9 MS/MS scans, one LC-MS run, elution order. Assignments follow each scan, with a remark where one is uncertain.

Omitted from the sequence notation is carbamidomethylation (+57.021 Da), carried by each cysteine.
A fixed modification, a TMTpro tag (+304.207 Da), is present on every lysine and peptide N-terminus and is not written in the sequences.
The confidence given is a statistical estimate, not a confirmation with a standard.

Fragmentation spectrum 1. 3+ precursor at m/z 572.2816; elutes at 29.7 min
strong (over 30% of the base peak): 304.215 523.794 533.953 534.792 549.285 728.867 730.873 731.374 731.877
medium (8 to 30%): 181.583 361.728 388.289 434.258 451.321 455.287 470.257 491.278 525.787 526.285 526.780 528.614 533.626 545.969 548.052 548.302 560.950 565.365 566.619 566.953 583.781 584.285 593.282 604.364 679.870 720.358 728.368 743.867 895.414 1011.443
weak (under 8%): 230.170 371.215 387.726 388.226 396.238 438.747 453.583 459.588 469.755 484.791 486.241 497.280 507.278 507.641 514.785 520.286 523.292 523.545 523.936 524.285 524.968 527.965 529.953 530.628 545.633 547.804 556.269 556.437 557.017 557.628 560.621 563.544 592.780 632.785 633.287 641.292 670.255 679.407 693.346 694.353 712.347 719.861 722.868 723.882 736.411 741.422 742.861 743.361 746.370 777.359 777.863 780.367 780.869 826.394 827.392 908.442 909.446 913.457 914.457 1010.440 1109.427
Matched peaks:
m/z 451.321: y_1 +K
m/z 304.215: y_2++ +R
m/z 361.728: y_3++ +D
m/z 583.781: y_6++ +YNS[Phospho]
m/z 641.292: y_7++ +D
m/z 434.258: b_1 +E
m/z 549.285: b_2 +D
m/z 712.347: b_3 +Y
m/z 826.394: b_4 +N
m/z 396.238: y_4-H3PO4++
m/z 534.792: y_6-H3PO4++
m/z 632.785: y_7-NH3++
m/z 895.414: b_5-H3PO4
m/z 1010.440: b_6-H3PO4
m/z 633.287: y_7-NH3++ 13C
Proposed sequence: EDYNS[Phospho]DRK
Assignment confidence: strong
Share of listed intensity explained: 24%
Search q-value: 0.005

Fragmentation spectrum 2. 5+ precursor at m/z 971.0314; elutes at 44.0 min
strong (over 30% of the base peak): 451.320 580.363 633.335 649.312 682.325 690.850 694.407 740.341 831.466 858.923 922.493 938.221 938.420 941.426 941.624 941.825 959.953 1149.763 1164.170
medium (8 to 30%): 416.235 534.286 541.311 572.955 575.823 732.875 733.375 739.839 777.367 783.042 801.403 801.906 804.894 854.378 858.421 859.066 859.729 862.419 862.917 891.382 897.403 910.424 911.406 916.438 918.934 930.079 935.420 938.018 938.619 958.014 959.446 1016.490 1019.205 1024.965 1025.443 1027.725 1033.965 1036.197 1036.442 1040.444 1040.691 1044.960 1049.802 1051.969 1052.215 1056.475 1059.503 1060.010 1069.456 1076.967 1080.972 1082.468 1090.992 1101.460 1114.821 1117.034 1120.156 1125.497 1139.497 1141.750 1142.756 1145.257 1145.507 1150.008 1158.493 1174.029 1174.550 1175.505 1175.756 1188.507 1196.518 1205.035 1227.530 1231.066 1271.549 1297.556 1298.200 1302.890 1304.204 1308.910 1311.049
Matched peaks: nothing assigned
Proposed sequence: none found

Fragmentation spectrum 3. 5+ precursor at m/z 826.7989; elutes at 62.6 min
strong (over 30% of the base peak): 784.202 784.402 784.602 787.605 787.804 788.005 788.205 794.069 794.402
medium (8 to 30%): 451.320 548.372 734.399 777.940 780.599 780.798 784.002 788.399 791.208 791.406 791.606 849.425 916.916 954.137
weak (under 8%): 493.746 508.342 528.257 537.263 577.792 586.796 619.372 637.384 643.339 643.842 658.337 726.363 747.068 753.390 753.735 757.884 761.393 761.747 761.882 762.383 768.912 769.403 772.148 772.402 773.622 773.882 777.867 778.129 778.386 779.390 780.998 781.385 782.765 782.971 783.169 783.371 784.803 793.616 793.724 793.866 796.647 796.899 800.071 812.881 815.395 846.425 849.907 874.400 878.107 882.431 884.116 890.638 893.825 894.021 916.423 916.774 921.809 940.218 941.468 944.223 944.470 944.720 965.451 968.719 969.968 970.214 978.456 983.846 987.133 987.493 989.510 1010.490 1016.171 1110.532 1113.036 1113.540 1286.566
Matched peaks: nothing assigned
Proposed sequence: none found

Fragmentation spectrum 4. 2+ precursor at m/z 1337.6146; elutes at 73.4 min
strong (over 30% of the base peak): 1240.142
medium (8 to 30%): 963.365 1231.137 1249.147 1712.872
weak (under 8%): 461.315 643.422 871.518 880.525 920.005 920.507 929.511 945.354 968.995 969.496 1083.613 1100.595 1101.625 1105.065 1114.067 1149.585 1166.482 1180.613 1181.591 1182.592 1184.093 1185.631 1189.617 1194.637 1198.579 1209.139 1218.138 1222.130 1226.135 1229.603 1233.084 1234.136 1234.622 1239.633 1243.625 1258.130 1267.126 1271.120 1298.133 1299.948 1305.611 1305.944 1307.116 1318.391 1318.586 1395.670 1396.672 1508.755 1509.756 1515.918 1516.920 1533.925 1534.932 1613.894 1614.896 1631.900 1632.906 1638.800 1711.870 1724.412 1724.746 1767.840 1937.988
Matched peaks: nothing assigned
Proposed sequence: none found

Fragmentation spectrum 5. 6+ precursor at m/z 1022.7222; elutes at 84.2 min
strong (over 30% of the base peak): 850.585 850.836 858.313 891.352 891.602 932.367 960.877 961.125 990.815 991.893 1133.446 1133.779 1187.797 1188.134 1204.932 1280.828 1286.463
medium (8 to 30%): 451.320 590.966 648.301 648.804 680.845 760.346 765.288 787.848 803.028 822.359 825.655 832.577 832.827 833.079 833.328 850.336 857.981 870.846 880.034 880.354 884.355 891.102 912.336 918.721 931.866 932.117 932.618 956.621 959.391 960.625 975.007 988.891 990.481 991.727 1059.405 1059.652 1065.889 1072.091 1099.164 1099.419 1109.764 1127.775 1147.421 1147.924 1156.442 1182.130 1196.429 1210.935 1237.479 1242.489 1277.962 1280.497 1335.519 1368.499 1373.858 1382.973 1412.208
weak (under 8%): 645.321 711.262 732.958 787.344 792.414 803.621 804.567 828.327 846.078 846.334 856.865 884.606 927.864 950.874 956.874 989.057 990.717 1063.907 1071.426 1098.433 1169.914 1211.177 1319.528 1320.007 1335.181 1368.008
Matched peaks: nothing assigned
Proposed sequence: unidentified

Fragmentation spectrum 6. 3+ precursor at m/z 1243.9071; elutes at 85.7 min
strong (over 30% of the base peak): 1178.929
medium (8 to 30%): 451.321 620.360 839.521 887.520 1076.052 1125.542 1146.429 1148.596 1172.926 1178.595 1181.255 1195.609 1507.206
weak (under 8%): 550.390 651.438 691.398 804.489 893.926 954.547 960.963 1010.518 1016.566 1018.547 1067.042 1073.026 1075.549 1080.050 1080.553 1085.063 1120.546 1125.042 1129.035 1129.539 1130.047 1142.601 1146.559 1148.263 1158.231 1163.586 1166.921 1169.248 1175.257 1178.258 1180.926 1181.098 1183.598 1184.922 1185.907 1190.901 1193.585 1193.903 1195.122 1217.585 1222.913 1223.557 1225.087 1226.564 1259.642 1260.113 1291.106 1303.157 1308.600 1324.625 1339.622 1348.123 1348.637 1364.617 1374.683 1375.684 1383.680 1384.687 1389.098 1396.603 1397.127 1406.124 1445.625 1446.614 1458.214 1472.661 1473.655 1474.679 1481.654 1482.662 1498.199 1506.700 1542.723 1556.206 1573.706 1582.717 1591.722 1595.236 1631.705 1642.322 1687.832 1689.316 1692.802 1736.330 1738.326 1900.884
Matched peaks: nothing assigned
Proposed sequence: unidentified

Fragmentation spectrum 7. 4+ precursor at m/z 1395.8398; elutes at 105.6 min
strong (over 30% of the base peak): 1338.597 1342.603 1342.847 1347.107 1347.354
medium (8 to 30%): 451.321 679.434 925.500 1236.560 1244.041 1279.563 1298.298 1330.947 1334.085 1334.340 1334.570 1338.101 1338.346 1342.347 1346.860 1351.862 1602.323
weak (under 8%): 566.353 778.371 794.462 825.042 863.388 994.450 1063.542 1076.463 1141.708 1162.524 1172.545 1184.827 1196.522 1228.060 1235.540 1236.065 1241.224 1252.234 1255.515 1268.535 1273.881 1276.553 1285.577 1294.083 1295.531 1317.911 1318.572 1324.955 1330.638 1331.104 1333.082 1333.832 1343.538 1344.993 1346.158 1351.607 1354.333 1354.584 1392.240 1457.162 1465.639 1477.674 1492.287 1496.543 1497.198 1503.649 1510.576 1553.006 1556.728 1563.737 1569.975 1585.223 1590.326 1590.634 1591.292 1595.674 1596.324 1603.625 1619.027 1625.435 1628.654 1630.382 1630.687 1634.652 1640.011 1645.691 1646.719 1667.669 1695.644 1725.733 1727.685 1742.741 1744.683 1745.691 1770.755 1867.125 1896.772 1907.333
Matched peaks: nothing assigned
Proposed sequence: unknown

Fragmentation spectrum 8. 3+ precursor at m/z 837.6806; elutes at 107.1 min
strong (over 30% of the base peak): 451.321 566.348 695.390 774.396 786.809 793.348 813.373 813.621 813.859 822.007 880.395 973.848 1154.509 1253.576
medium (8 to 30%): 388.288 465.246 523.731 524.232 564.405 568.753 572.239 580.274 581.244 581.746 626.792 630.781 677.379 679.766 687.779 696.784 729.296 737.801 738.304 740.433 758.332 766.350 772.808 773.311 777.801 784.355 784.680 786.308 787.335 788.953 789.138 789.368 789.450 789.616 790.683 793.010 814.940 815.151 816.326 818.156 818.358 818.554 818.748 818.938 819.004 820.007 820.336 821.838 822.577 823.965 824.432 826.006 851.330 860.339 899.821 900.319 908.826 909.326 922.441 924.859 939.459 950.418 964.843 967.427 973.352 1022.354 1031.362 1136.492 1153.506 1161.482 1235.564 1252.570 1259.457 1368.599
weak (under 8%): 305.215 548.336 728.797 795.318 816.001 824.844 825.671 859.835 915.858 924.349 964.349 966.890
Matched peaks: nothing assigned
Proposed sequence: none found

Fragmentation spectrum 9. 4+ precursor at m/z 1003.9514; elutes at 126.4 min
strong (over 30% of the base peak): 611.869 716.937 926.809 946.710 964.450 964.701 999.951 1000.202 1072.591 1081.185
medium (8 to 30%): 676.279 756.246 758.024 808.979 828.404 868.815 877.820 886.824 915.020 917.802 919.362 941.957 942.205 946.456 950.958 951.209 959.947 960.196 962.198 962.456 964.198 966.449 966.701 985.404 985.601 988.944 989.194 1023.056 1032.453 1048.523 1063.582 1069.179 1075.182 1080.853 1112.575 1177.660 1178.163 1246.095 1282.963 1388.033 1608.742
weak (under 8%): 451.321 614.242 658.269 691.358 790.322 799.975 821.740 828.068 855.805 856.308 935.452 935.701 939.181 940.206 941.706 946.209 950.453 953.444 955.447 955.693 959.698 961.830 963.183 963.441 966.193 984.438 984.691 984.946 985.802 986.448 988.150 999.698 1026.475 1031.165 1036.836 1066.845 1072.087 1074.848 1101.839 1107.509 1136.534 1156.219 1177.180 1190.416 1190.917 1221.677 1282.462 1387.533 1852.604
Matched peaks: nothing assigned
Proposed sequence: unidentified

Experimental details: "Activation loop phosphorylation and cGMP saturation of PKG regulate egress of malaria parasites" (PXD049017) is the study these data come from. Sample organism: Plasmodium falciparum 3D7. The study examines how stimulation loop phosphorylation (T695) and cGMP binding regulate the Plasmodium falciparum cGMP-dependent protein kinase PKG during egress. Schizonts from a PKG-GFP control line and rapamycin-treated T695A and T695E mutant lines were synchronised with compound 2, released for 15 minutes, and profiled by TMTpro 18-plex phosphoproteomics. All conditions are mixed in each run. Saponin-lysed schizonts, urea extraction, LysC/trypsin digestion, TMTpro 18-plex labelling, SMOAC (TiO2 and Fe-NTA) phosphopeptide enrichment, high-pH reversed-phase fractionation; nanoLC on 50 cm EASY-Spray column, Orbitrap DDA with HCD MS2 and SPS MS3. Experimental condition: strain: 3D7; material: schizonts; treatment: compound 2 for 2 h then washout for 15 min; extract: phosphopeptides (SMOAC TiO2 and Fe-NTA), high pH reversed-phase fraction; tmt mix: PKG-GFP control, pkg T695A and pkg T695E lines (rapamycin treated), 3 biological x 2 technical replicates; fraction: 4. Protease for the digest: trypsin. Acquisition details: instrument Orbitrap Eclipse, fragmentation CID.